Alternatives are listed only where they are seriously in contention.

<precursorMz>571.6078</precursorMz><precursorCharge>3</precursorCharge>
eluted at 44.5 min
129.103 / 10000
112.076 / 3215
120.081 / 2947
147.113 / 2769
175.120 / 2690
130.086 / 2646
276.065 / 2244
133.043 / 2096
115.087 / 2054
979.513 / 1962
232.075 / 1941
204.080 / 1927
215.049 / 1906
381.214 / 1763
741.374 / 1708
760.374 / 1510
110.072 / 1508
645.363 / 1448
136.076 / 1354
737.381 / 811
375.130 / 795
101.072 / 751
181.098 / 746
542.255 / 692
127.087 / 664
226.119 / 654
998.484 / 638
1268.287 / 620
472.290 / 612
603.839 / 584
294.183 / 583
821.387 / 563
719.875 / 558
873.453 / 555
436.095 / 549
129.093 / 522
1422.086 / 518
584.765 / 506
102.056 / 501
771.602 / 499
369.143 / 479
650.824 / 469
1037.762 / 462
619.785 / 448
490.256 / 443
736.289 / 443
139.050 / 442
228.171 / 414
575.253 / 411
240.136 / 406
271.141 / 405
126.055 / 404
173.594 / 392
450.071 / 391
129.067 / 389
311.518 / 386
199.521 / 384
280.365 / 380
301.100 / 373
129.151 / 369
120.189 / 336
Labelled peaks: immonium E at 102.056 | immonium F at 120.081 | y1-H2O at 129.103 | y1-NH3 at 130.086 | immonium C(cam) at 133.043 | y1 at 147.113 | a2 at 204.080 | b2 at 232.075 | y2 at 294.183 | internal C(cam)DV at 375.130 | y3 at 381.214 | internal C(cam)C(cam)D at 436.095 | y9 2+ at 490.256 | y11 2+ at 603.839 | y6 at 737.381 | y13 2+ at 741.374 | y14 2+ at 821.387 | y9 at 979.513
Best match: AC(cam)C(cam)DVKGGKNELSFK, probability 99%
Molecular formula: C71H117N21O24S2; Cleavages seen: 8 of 14; Protein: FYN-binding protein 1 (FYB1, O15117); Protein positions: 518-532; Species: Homo sapiens; Residues whose order the peaks leave open: C3-D4, V5-K6, G7-K9, N10-L12

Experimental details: The sample is from Homo sapiens. Conditions of this sample: material: peripheral blood mononuclear cells; treatment: untreated control; extract: nuclear proteins; method: Q Exactive LC-MS/MS. The digest was prepared with trypsin. Fragmentation was done with HCD.